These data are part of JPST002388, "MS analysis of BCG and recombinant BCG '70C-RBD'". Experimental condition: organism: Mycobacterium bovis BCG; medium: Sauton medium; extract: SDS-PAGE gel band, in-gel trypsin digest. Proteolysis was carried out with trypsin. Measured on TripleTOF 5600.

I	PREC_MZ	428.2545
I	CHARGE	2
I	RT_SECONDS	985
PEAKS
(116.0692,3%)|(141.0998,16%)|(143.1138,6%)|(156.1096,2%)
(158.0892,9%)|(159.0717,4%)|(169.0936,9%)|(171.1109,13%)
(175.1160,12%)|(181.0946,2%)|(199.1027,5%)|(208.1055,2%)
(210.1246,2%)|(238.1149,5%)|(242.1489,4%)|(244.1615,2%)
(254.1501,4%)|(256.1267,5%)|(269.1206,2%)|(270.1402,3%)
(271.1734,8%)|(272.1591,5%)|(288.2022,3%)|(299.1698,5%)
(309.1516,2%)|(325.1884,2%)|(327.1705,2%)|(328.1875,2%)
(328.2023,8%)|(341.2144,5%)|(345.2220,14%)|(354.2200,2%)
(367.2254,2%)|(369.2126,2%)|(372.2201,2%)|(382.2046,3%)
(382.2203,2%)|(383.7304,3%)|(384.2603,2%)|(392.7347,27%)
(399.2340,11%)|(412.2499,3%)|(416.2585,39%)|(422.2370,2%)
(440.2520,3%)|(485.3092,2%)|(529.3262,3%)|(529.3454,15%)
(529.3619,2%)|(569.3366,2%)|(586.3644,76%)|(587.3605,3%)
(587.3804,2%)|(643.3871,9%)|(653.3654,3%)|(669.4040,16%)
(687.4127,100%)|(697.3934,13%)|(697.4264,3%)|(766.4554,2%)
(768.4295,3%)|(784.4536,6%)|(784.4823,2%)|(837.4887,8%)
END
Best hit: APTGLAGLR
Confidence: secure, 99%
Modifications: none
Calculated monoisotopic mass: 854.4974 Da
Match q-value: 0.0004
Residues the ladder does not order: none
Interpreted peaks: a2+ at 141.0998; y1-NH3+ at 158.0892; b2+ at 169.0936; int GL at 171.1109; y1+ at 175.1160; int PTG-H2O at 238.1149; a3+ at 242.1489; int TGL-H2O at 254.1501; int PTG at 256.1267; b3+ at 270.1402; y2-NH3+ at 271.1734; int TGL at 272.1591; y2+ at 288.2022; a4+ at 299.1698; b4-H2O+ at 309.1516; b4+ at 327.1705; y3-NH3+ at 328.2023; y3+ at 345.2220; int PTGL at 369.2126; y8-H2O++ at 383.7304; y8++ at 392.7347; y4-NH3+ at 399.2340; a5+ at 412.2499; y4+ at 416.2585; b5-H2O+ at 422.2370; b5+ at 440.2520; y5+ at 529.3454; y6-NH3+ at 569.3366; y6+ at 586.3644; y7-H2O+ at 669.4040; y7+ at 687.4127; y8-H2O+ at 766.4554; y8+ at 784.4536